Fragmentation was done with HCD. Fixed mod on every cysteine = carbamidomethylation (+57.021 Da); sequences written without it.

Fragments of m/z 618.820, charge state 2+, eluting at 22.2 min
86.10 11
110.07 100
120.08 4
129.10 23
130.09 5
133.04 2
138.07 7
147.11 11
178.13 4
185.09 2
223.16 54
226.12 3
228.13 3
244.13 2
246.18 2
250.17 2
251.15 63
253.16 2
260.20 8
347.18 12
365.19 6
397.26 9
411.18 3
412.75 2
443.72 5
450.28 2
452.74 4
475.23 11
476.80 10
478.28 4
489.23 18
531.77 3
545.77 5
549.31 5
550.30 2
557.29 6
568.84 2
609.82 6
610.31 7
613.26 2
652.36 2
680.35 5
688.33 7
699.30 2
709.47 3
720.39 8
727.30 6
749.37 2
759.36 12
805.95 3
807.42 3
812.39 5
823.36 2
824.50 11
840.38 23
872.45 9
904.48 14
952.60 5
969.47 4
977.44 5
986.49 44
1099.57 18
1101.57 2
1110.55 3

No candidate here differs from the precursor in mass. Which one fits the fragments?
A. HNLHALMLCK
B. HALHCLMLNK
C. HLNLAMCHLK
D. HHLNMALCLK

C; HLNLAMCHLK.

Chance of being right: 99%
Labelled peaks:
Imm-L/I	86.10
Imm-H	110.07
y1-H2O	129.10
y1-NH3	130.09
Imm-C(cam)	133.04
y1	147.11
a2	223.16
int(LN)	228.13
b2	251.15
y2	260.20
b3-H2O	347.18
b3	365.19
y3	397.26
a4	450.28
b4	478.28
b8++	489.23
b9++	545.77
b5	549.31
y4	557.29
parent-H2O++	609.82
parent-NH3++	610.31
a6	652.36
b6	680.35
y5	688.33
y6	759.36
a7	812.39
b7-NH3	823.36
b7	840.38
y7	872.45
y8-NH3	969.47
b8	977.44
y8	986.49
y9	1099.57